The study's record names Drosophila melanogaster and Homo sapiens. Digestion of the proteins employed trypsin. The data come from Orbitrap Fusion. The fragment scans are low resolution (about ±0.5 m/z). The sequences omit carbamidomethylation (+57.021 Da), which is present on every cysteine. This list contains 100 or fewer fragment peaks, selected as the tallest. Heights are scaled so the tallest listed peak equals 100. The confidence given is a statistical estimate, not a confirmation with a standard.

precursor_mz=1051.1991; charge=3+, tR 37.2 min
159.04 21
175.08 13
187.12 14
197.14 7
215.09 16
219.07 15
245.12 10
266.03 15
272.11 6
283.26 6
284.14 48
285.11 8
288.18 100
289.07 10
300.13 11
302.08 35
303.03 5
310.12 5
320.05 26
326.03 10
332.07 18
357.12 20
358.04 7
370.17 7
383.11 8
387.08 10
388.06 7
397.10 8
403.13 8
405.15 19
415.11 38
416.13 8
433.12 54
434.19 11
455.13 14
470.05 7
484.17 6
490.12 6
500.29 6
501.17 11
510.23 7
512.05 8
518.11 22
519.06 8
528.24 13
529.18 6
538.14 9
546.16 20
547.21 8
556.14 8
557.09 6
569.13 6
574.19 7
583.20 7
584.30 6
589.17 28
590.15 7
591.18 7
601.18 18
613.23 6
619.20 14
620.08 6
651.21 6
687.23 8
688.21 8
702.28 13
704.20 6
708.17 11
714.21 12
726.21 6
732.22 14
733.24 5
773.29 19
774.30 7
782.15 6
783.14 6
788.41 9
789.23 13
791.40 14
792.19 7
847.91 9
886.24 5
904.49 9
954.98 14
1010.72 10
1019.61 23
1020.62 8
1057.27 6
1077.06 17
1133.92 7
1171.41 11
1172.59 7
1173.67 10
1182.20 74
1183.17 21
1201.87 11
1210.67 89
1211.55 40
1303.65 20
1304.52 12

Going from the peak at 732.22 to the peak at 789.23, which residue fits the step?
The spacing of 57.01 matches glycine (G), whose residue mass is 57.02.

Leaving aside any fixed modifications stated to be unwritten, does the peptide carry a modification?
Modifications to report: none.

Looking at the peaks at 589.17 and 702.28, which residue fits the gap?
That is a gap of 113.11, so it matches leucine or isoleucine (L/I) (residue mass 113.08).

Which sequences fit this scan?
ITSMLWGPLDETIITGHDNGNIAIWDIR - 99%

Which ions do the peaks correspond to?
159.04  imm(W)
175.08  y1
187.12  a2
197.14  b2-H2O
215.09  b2
284.14  b3-H2O
288.18  y2
302.08  b3
403.13  y3
405.15  a4
415.11  b4-H2O
416.13  b4-H2O M+1
433.12  b4
434.19  b4 M+1
528.24  b5-H2O or y14+++
546.16  b5
547.21  b5 M+1
589.17  y4
590.15  y4 M+1
702.28  y5
714.21  b6-H2O
732.22  b6
733.24  b6 M+1
773.29  y6
774.30  y6 M+1
789.23  b7
791.40  y14++
847.91  y15++
904.49  y16++
954.98  y17++
1019.61  y18++
1171.41  y10
1172.59  y10 M+1
1182.20  y21++
1210.67  y22++
1303.65  y23++

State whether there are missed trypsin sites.
None.